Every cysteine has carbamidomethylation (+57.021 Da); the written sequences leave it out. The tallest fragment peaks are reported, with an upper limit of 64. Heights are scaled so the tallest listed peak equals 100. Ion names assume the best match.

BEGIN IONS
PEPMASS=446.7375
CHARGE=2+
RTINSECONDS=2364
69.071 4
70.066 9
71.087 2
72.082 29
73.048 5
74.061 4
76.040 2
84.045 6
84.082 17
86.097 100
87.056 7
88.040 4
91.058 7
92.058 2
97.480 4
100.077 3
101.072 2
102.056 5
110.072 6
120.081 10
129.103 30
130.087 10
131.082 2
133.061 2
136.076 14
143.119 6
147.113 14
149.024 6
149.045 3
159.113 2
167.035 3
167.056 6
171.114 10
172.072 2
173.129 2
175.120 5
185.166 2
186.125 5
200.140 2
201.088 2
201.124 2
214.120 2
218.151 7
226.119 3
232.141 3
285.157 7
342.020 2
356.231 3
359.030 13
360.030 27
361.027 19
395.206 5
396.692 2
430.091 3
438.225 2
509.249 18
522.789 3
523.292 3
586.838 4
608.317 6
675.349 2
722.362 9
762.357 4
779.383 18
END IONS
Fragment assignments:
mz,ion
175.12,y1
232.14,y2
395.21,y3
509.25,y4
608.32,y5
722.36,y6
779.38,y7
171.11,b2
285.16,b3
762.36,y7-NH3
143.12,a2
438.23,parent-NH3++
172.07,int GN
186.13,int NV-CO
214.12,int NV
72.08,Imm-V
86.10,Imm-L/I
87.06,Imm-N
136.08,Imm-Y
Plausible peptides:
  IGNVNYGR - 0.99
PTMs: none
Formula: C38H61N13O12
Intensity explained: 48%
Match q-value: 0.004
Peptide ends: one end was not made by the enzyme

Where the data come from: Digestion: trypsin. Instrument: Q Exactive, HCD.